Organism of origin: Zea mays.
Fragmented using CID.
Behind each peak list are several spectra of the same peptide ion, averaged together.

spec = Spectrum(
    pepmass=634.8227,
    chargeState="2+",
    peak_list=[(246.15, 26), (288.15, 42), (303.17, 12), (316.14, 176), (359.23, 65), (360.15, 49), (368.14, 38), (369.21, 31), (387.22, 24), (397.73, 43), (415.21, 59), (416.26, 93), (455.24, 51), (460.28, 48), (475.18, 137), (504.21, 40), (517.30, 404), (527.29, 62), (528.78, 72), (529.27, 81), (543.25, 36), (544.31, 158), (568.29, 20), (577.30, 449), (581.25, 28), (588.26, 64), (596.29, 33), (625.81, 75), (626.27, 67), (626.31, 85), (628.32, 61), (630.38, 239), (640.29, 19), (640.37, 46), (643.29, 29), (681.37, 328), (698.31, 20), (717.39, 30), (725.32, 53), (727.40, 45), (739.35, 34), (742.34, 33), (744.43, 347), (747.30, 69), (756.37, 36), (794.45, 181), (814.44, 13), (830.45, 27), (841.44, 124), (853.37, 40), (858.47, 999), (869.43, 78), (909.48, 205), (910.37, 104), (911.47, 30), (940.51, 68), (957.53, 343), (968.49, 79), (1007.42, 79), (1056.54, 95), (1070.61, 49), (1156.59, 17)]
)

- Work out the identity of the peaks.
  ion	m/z
y2	246.15
y3	303.17
b3	360.15
y7++	397.73
y4	416.26
y8++	455.24
b4	475.18
y5-NH3	527.29
y9++	528.78
y5	544.31
y10-H2O++	568.29
y10++	577.30
b5	588.26
precursor-H2O++	625.81
precursor-H2O++ isotope	626.31
y6	681.37
b6	725.32
y7	794.45
b7	853.37
y8	909.48
y9	1056.54

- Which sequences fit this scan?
  1. DPFDLHQLGAR	high

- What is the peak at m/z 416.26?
  m/z 416.26 is y4: the last 4 residues (LGAR), charge 1+.

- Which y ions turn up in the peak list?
  y2, y3, y4, y5, y6, y7, y8, y9 and y10.

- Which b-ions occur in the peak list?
  b3, b4, b5, b6 and b7.